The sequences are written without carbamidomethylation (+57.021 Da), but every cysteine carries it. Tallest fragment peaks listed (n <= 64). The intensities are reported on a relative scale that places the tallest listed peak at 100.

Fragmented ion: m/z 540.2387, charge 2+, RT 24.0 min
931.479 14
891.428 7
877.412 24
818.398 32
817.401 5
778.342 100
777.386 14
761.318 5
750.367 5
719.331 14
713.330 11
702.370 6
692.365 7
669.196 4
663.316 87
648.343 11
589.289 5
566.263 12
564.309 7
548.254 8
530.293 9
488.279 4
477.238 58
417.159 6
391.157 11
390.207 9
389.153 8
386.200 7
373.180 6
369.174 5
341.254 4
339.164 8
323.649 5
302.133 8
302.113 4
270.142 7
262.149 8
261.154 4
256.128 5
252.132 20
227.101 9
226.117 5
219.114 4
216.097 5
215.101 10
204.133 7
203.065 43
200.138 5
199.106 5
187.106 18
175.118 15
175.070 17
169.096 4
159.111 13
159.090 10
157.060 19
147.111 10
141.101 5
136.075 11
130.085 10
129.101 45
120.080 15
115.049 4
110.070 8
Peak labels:
175.118 y1+ +R
262.149 y2+ +S
390.207 y3+ +Q
477.238 y4+ +S
663.316 y5+ +W
778.342 y6+ +D
877.412 y7+ +V
203.065 b2+ +SD
302.133 b3+ +V
417.159 b4+ +D
373.180 y3-NH3+
323.649 y5-NH3++
761.318 y6-NH3+
175.070 a2+
187.106 int. DV-CO
215.101 int. DV
216.097 int. SQ
302.113 int. DW
159.090 immonium W
Possible identities: {"SDVDWSQSR": "99%"}
Modified residues: none
Chemical formula: C44H66N14O18
Error: -4.7 ppm
Matched intensity: 50%
Cleavages seen: 7 of 8
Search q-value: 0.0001
Species: Flavobacterium johnsoniae
Observed mass: 1078.463 Da
Order not shown by the fragments: S1-D2

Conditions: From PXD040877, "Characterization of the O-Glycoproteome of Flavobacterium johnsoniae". The material is from Flavobacterium johnsoniae UW101. The sample: strain: UW101; material: soluble fraction; extract: SDS-PAGE gel bands, trypsin digest. enzyme=trypsin. Analysis was carried out on Orbitrap Fusion Lumos.